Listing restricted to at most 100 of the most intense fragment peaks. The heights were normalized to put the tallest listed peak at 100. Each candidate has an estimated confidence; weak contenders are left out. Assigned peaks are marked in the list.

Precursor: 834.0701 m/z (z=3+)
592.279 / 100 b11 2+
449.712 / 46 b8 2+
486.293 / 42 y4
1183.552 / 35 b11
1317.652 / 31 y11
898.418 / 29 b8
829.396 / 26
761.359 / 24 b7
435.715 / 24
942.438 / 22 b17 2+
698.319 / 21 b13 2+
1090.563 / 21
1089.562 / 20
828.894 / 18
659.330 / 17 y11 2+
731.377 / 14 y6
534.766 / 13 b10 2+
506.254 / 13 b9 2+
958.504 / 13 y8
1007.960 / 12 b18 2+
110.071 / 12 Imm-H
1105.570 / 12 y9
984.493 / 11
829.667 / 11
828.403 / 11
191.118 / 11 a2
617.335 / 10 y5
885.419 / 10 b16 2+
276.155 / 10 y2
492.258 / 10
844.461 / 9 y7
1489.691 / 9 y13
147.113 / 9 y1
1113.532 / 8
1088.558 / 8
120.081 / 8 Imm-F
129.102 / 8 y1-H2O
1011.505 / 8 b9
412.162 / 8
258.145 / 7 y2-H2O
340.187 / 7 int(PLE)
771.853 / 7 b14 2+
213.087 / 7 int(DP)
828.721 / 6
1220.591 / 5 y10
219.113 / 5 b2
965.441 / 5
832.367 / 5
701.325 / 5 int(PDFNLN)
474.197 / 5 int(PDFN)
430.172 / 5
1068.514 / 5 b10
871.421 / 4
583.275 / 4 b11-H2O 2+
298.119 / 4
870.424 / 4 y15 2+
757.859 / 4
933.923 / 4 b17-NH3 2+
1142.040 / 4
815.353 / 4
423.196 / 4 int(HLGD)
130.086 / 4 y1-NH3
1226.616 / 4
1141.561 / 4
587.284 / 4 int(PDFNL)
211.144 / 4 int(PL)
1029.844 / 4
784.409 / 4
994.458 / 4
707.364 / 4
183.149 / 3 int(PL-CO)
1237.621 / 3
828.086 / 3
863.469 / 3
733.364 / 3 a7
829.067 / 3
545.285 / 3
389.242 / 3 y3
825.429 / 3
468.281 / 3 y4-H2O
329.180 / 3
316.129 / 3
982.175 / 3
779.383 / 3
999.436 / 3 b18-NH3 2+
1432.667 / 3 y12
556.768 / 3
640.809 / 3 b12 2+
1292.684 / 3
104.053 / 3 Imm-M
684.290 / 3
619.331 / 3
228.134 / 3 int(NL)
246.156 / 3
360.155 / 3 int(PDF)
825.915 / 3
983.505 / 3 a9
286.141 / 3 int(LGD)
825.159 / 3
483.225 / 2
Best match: AFADRAEHLGDPDFNLNMPLEK [0.99]
Theoretical neutral mass: 2499.1853 Da
Share of listed intensity explained: 69%
Bond coverage: 16 of 21

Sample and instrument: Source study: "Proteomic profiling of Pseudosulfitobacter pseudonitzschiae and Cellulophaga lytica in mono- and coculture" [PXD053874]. Species listed for the study: Cellulophaga lytica and Pseudosulfitobacter pseudonitzschiae. Experimental condition: material: cells from agar colonies; medium: RMAR agar (1.2% agar). Enzyme used for proteolysis: trypsin. The spectra come from Orbitrap Exploris 480, and fragmentation was by HCD.